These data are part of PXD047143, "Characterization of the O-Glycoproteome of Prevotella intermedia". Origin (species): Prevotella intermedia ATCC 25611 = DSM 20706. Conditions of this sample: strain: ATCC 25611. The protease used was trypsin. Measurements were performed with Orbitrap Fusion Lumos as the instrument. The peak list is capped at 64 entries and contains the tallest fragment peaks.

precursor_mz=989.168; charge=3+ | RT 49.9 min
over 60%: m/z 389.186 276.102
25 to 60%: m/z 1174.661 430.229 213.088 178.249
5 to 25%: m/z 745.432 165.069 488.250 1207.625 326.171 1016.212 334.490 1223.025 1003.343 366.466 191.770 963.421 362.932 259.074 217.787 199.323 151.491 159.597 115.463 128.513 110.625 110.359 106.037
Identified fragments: 213.088 -> internal-PD; 259.074 -> b2-NH3; 276.102 -> b2; 326.171 -> internal-PDI; 389.186 -> b3; 430.229 -> y4; 488.250 -> b4-CH4SO; 1174.661 -> y11; 1207.625 -> y22++
Sequences that fit: {"M[Oxidation]QLYPDILTEEDVEVPIHAINVPADK": "low"}